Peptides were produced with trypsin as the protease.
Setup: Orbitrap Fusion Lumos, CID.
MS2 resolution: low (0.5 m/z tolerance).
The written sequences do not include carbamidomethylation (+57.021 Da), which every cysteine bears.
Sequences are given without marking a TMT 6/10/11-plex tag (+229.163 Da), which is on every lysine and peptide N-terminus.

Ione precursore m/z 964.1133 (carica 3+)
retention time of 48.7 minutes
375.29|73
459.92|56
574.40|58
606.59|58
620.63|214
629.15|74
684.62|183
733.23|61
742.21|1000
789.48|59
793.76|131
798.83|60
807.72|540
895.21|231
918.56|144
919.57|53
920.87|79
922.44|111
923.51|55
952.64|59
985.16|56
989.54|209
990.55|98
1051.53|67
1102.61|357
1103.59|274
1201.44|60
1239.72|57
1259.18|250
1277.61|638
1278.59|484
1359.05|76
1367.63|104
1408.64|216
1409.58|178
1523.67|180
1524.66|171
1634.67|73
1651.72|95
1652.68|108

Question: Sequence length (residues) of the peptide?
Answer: Its length is 24 residues.

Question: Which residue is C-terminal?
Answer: That is arginine (R).

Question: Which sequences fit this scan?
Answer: {"SGTVSQEALHQDMPEESSEEDSLR": "99%"}

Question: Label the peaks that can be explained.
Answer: y_3 375.29 | y_8 922.44 | y_11 1277.61 | y_12 1408.64 | y_13 1523.67 | y_14 1651.72 | y_15^2 895.21 | b_4 574.40 | b_6 789.48 | b_7 918.56 | b_7^2 459.92 | b_8 989.54 | b_9 1102.61 | b_10 1239.72 | b_10^2 620.63 | b_11 1367.63 | b_11^2 684.62 | b_12^2 742.21 | b_13^2 807.72 | b_16^2 985.16 | b_23^2 1359.05 | y_14-NH3 1634.67 | b_7 iso1 919.57 | y_8 iso1 923.51 | b_8 iso1 990.55 | b_9 iso1 1103.59 | y_11 iso1 1278.59 | y_12 iso1 1409.58 | y_13 iso1 1524.66 | y_14 iso1 1652.68

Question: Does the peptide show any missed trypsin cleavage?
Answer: It has none.

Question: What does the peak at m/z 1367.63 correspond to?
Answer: Peak at m/z 1367.63, assigned b_11: the first 11 residues (SGTVSQEALHQ), charge 1+.

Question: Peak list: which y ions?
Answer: y3, y8, y11, y12, y13, y14 and y15.

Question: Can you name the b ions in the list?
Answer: b4, b6, b7, b8, b9, b10, b11, b12, b13, b16 and b23.